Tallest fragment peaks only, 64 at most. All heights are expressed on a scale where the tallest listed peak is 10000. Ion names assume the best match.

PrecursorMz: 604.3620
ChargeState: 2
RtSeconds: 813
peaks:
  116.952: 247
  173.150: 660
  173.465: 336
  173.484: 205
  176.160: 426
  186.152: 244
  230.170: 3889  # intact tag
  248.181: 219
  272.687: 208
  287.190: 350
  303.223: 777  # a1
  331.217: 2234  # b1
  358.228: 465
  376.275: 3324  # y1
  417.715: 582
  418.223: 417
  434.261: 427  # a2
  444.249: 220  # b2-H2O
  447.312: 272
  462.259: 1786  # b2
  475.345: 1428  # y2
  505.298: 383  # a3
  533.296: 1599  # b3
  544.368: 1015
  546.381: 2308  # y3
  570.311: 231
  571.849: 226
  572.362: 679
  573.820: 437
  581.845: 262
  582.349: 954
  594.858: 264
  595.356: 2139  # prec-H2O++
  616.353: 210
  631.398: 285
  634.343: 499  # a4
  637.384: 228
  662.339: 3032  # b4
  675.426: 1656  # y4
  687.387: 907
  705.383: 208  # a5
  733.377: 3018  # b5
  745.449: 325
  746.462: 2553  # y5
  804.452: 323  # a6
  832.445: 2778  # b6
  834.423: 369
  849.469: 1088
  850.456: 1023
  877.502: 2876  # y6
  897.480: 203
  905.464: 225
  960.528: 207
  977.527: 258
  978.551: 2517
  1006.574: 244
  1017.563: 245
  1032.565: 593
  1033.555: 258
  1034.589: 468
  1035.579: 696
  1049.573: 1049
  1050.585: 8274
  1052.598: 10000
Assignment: (+229.16)-TMAEAVK(+229.16)
ID confidence: 99%
Explained intensity: 49%
Backbone bonds with an ion: 6 of 6
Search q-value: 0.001

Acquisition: Sample source (organism): Chlamydomonas reinhardtii. The sample: material: extracellular vesicles from culture medium. enzyme=trypsin. Fragment spectra were generated by HCD and measured on Orbitrap Fusion.